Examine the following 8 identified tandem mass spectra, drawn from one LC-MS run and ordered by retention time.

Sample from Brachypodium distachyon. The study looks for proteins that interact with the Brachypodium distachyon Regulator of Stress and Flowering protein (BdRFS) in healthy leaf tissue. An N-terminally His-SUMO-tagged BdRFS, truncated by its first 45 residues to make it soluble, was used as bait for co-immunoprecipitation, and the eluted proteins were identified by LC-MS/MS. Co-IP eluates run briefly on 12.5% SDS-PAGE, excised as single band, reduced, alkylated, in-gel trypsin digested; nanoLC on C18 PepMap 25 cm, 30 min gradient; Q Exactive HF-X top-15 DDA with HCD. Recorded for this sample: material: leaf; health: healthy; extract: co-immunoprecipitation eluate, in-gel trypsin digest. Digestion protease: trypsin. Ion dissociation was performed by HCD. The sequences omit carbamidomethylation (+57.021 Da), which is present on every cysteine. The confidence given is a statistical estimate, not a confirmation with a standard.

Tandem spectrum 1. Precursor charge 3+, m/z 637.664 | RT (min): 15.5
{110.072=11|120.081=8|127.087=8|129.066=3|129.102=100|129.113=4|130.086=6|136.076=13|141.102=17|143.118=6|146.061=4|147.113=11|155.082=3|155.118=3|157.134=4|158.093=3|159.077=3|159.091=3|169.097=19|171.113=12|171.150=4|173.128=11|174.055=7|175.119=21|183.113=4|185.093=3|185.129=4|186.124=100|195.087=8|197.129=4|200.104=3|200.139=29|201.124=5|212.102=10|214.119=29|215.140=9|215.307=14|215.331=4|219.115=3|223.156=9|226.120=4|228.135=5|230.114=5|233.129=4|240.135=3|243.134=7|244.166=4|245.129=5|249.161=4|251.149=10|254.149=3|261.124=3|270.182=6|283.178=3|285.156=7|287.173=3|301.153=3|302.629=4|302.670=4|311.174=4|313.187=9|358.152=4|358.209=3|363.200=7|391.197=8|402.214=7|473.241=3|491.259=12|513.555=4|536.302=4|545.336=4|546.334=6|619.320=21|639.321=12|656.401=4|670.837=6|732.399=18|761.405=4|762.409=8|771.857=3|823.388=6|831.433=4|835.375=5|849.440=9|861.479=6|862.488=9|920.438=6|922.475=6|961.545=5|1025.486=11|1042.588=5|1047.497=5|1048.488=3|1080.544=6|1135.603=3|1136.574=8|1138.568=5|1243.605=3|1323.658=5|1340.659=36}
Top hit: NVASAKPYGTW[Trp->Kynurenin]LQQSTR (prob. 90%)
Fragment ions: 175.119 is y1, 363.200 is y3, 491.259 is y4, 619.320 is y5, 732.399 is y6, 922.475 is y7, 1080.544 is y9, 1243.605 is y10, 1340.659 is y11, 670.837 is y11 2+, 849.440 is y15 2+, 214.119 is b2, 285.156 is b3, 831.433 is b8, 158.093 is y1-NH3, 473.241 is y4-H2O, 301.153 is y5-H2O 2+, 761.405 is y13-H2O 2+, 186.124 is a2, 212.102 is int(ASA-H2O), 230.114 is int(ASA), 287.173 is int(SAK), 358.209 is int(ASAK), 129.113 is R immonium, 136.076 is Y immonium, 159.091 is W immonium

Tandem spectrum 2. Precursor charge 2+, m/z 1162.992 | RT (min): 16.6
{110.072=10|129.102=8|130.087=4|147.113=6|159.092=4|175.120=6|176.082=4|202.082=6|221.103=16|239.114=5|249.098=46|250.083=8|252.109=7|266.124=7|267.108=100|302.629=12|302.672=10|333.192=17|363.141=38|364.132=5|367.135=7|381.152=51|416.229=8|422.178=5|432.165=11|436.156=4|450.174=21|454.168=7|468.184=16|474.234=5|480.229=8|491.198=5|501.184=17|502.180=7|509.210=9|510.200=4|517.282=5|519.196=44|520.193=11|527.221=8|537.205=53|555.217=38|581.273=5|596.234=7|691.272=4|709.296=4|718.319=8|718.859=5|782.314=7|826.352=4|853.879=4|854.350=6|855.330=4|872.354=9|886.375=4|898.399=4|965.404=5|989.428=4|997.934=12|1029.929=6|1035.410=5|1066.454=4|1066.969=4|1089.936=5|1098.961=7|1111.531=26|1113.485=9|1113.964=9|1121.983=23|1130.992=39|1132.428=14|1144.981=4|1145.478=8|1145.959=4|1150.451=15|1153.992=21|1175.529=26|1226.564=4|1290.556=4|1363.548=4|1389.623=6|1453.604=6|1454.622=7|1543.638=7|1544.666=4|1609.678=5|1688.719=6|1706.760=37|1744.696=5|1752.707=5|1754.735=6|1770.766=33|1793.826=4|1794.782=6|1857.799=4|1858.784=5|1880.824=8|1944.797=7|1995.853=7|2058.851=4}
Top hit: EHNSSPGYYDGRYW[Dioxidation]TM[Oxidation]WK (prob. 85%); alternatively none of these (prob. 15%)
Fragment ions: 147.113 is y1, 333.192 is y2, 480.229 is y3, 581.273 is y4, 1175.529 is y8, 1290.556 is y9, 1453.604 is y10, 1770.766 is y13, 1857.799 is y14, 1944.797 is y15, 2058.851 is y16, 1029.929 is y16 2+, 267.108 is b2, 381.152 is b3, 468.184 is b4, 555.217 is b5, 709.296 is b7, 872.354 is b8, 1035.410 is b9, 1150.451 is b10, 1363.548 is b12, 1744.696 is b14, 1089.936 is b17 2+, 129.102 is y1-H2O, 130.087 is y1-NH3, 416.229 is y3-CH4SO, 782.314 is y5-NH3, 1111.531 is y8-CH4SO, 1226.564 is y9-CH4SO, 1389.623 is y10-CH4SO, 718.319 is y10-H2O 2+, 1706.760 is y13-CH4SO, 1880.824 is y15-CH4SO, 997.934 is y16-CH4SO 2+, 249.098 is b2-H2O, 363.141 is b3-H2O, 364.132 is b3-NH3, 450.174 is b4-H2O, 537.205 is b5-H2O, 691.272 is b7-H2O, 854.350 is b8-H2O, 855.330 is b8-NH3, 509.210 is b9-H2O 2+, 1132.428 is b10-H2O, 239.114 is a2, 527.221 is a5, 1130.992 is precursor-CH4SO 2+, 1153.992 is precursor-H2O 2+, 202.082 is int(NS), 252.109 is int(HN), 596.234 is int(PGYYD), 110.072 is H immonium, 159.092 is W immonium

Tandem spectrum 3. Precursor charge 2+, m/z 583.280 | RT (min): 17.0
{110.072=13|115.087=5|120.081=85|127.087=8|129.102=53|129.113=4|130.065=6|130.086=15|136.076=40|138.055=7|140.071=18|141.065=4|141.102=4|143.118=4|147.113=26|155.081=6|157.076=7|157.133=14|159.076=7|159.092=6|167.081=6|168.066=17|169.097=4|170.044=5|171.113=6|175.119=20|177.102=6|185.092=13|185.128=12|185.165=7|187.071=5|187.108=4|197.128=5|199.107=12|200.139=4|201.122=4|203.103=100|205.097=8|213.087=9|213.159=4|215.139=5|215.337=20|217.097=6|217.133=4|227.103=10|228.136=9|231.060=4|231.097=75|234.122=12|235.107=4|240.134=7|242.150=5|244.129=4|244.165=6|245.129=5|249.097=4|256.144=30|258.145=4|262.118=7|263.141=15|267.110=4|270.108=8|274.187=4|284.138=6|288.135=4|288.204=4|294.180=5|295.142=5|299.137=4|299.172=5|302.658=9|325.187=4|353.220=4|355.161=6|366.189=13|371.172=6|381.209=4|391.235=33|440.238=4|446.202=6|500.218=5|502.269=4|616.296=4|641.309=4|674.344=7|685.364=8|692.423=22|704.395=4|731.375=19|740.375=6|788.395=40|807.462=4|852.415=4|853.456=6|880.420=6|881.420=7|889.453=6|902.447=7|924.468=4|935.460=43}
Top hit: TEFGPS[Formyl]QPFK (prob. 85%); alternatively none of these (prob. 15%)
Fragment ions: 147.113 is y1, 294.180 is y2, 391.235 is y3, 731.375 is y6, 366.189 is y6 2+, 788.395 is y7, 935.460 is y8, 231.097 is b2, 129.102 is y1-H2O, 130.086 is y1-NH3, 502.269 is y4-NH3, 213.087 is b2-H2O, 203.103 is a2, 127.087 is int(GP-CO), 155.081 is int(GP), 177.102 is int(FG-CO), 205.097 is int(FG), 217.133 is int(PF-CO), 245.129 is int(PF), 270.108 is int(GPS[Formyl]), 120.081 is F immonium

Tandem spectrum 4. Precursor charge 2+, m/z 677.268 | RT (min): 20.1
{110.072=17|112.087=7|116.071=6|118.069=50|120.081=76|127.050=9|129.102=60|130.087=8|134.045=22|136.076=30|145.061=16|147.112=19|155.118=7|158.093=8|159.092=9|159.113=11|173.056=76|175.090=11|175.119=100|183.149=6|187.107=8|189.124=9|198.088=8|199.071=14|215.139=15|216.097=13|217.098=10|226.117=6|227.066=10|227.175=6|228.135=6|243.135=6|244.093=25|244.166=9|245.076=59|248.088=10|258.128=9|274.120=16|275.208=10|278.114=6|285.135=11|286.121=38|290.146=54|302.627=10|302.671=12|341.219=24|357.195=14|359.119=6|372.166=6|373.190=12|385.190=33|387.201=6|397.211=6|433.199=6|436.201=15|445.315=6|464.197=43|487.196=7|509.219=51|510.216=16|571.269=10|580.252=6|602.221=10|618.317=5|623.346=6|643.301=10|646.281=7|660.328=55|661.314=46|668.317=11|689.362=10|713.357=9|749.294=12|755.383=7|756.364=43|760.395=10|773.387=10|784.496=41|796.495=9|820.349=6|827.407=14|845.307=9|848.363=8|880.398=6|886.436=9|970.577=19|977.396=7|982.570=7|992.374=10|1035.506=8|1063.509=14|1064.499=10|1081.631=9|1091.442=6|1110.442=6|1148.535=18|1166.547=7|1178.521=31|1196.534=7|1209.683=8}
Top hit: DGADDSFHFVED (prob. 99%)
Fragment ions: 134.045 is y1, 509.219 is y4, 646.281 is y5, 1110.442 is y9, 173.056 is b2, 244.093 is b3, 359.119 is b4, 845.307 is b8, 992.374 is b9, 1091.442 is b10, 245.076 is y2-H2O, 977.396 is y8-H2O, 145.061 is a2, 216.097 is a3, 372.166 is int(SFH), 487.196 is int(DSFH), 110.072 is H immonium, 120.081 is F immonium

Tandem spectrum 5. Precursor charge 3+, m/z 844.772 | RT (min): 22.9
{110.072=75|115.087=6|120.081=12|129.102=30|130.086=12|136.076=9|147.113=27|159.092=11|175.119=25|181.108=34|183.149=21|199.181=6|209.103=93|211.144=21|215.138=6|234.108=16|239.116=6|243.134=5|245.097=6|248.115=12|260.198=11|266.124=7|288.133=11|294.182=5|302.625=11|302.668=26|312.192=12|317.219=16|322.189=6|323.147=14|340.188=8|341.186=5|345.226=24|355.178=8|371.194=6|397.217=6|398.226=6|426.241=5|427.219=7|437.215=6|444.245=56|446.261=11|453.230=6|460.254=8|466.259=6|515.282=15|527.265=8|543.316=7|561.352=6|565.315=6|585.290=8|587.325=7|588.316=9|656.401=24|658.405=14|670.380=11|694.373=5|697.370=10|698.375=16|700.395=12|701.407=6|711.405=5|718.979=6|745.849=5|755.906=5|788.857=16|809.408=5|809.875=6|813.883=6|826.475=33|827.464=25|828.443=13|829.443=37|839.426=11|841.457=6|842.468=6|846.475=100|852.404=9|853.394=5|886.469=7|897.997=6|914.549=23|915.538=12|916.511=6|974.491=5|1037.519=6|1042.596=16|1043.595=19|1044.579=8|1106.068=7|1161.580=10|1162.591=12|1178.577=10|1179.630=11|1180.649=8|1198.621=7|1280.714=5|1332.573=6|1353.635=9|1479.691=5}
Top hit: HAGGPW[Trp->Kynurenin]ELGLTETHQTLIQNGLR (prob. 85%); alternatively none of these (prob. 15%)
Fragment ions: 175.119 is y1, 345.226 is y3, 587.325 is y5, 914.549 is y8, 1042.596 is y9, 1280.714 is y11, 755.906 is y13 2+, 1162.591 is y21 2+, 209.103 is b2, 266.124 is b3, 323.147 is b4, 852.404 is b8, 1353.635 is b13, 745.849 is b14 2+, 809.875 is b15 2+, 1037.519 is b19 2+, 248.115 is b3-H2O, 181.108 is a2, 110.072 is H immonium, 159.092 is W immonium, 1043.595 is y9 iso1

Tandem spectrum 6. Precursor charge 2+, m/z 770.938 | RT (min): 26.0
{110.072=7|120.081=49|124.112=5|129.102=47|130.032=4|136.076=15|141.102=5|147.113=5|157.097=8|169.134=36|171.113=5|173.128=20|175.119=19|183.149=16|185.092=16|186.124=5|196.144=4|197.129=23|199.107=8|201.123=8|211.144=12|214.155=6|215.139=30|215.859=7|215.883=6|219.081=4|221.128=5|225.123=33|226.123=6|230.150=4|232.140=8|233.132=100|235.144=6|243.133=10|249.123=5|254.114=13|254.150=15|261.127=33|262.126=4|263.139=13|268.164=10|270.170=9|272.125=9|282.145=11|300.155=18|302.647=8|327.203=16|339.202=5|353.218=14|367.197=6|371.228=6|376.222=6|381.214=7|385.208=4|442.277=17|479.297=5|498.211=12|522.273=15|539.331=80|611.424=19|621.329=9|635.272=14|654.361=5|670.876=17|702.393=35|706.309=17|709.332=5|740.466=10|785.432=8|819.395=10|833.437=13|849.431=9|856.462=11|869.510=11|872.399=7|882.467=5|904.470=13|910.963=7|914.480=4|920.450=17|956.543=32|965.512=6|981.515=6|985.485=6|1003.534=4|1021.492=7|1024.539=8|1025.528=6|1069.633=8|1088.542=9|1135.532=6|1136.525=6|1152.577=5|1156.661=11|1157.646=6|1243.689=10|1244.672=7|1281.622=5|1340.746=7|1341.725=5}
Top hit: SLPSSLSEEPLLIR (prob. 90%)
Fragment ions: 175.119 is y1, 611.424 is y5, 740.466 is y6, 869.510 is y7, 956.543 is y8, 1069.633 is y9, 1156.661 is y10, 1243.689 is y11, 1340.746 is y12, 670.876 is y12 2+, 201.123 is b2, 385.208 is b4, 367.197 is b4-H2O, 173.128 is a2

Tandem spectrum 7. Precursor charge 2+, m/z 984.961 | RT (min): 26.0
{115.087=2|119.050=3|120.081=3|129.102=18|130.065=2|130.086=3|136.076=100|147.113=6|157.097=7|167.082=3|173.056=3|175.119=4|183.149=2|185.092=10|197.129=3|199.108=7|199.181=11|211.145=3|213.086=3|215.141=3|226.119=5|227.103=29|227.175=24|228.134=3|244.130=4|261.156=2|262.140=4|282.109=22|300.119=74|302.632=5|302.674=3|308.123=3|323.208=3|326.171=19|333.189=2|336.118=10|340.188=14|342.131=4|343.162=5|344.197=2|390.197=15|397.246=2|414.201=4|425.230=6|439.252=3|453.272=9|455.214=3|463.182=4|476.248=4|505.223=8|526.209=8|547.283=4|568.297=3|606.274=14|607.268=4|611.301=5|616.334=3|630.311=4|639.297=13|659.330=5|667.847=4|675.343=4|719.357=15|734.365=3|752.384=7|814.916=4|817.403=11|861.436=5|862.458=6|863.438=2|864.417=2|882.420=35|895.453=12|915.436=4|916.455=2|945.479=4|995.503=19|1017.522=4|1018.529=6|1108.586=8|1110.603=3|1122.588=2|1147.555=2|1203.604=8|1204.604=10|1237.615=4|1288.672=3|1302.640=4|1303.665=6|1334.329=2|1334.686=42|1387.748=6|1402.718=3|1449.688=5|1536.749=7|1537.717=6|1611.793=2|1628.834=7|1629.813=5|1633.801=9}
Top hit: DGYPSDPELIYLTDGAS[Formyl]K (prob. 90%)
Fragment ions: 147.113 is y1, 262.140 is y2, 390.197 is y4, 505.223 is y5, 606.274 is y6, 719.357 is y7, 882.420 is y8, 995.503 is y9, 1108.586 is y10, 1237.615 is y11, 1334.686 is y12, 667.847 is y12 2+, 1536.749 is y14, 1633.801 is y15, 817.403 is y15 2+, 173.056 is b2, 336.118 is b3, 129.102 is y1-H2O, 130.086 is y1-NH3, 244.130 is y2-H2O, 864.417 is y8-H2O, 659.330 is y12-NH3 2+, 308.123 is a3, 282.109 is int(PSD-H2O), 300.119 is int(PSD), 340.188 is int(PEL), 342.131 is int(DPE), 453.272 is int(PELI), 455.214 is int(DPEL), 463.182 is int(YPSD), 616.334 is int(PELIY), 639.297 is int(PSDPEL), 136.076 is Y immonium

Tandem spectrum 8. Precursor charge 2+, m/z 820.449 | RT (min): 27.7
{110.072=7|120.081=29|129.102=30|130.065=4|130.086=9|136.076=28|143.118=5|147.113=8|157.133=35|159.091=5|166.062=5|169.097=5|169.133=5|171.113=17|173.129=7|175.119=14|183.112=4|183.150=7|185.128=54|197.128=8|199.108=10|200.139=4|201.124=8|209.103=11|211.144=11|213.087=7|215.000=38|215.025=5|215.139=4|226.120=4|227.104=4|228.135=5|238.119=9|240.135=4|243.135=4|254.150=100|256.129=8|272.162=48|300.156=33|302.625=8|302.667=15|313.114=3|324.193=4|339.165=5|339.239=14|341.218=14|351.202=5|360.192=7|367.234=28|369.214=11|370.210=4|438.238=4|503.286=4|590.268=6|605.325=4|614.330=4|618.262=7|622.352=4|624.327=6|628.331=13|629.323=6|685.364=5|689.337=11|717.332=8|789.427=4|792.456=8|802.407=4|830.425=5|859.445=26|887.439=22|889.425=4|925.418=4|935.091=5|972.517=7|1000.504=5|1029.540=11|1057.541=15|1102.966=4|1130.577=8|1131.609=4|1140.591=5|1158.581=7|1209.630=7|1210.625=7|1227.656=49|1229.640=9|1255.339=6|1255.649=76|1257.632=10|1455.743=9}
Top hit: ALSLPTGLGIVCAS[Formyl]PR (prob. 85%); alternatively none of these (prob. 15%)
Fragment ions: 175.119 is y1, 618.262 is y5, 717.332 is y6, 830.425 is y7, 887.439 is y8, 1057.541 is y10, 1158.581 is y11, 1255.649 is y12, 628.331 is y12 2+, 1455.743 is y14, 185.128 is b2, 272.162 is b3, 1140.591 is y11-H2O, 254.150 is b3-H2O, 367.234 is b4-H2O, 622.352 is b7-H2O, 792.456 is b9-H2O, 157.133 is a2, 143.118 is int(GL-CO), 171.113 is int(GL), 173.129 is int(LS-CO), 183.112 is int(LS-H2O), 183.150 is int(LP-CO), 199.108 is int(PT), 201.124 is int(LS), 211.144 is int(LP), 213.087 is int(S[Formyl]P), 228.135 is int(GLG), 238.119 is int(PTG-H2O), 256.129 is int(PTG), 341.218 is int(GLGI), 369.214 is int(LPTG)